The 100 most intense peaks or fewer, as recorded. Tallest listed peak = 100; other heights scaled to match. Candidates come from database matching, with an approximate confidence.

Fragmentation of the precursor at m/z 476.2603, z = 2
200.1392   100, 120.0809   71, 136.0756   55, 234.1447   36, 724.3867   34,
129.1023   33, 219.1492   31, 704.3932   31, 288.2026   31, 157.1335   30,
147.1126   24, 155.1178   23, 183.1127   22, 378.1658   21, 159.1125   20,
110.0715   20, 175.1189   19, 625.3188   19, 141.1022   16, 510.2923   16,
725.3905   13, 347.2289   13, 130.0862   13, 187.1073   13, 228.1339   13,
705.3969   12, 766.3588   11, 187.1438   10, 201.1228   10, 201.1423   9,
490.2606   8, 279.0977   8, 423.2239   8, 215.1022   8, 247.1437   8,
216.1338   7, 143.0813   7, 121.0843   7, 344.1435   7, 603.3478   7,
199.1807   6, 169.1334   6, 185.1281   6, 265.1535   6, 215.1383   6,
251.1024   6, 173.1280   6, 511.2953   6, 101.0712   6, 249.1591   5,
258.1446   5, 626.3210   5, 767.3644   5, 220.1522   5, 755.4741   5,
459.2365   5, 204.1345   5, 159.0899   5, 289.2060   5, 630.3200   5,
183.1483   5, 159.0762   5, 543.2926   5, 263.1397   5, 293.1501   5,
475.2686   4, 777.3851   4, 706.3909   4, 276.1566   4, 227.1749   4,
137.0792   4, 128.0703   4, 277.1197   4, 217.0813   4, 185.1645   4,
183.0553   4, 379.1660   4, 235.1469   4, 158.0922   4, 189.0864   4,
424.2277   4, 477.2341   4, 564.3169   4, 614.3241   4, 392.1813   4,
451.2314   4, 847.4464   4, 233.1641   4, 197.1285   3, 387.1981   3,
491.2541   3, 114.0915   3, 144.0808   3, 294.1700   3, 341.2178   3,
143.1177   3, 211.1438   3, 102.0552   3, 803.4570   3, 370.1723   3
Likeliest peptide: NIVDYLSK 0.99
Formula: C43H70N10O14
Precursor error: -1.3 ppm
Share of listed intensity explained: 39%
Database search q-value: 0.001
Measured neutral mass: 950.506 Da
What each peak is: y1 (147.1126), y2 (234.1447), y3 (347.2289), y4 (510.2923), y5 (625.3188), y6 (724.3867), b2 (228.1339), y1-H2O (129.1023), y1-NH3 (130.0862), y2-H2O (216.1338), a2 (200.1392), internal-VDY (378.1658), internal-DYL (392.1813), imm. Y (136.0756), imm. Y+i (137.0792), a2+i (201.1423), y2+i (235.1469), internal-VDY+i (379.1660), y4+i (511.2953), y5+i (626.3210), y6+i (725.3905)

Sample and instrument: organism=Drosophila melanogaster. The protease here was trypsin. Spectra were recorded on Q Exactive using HCD fragmentation.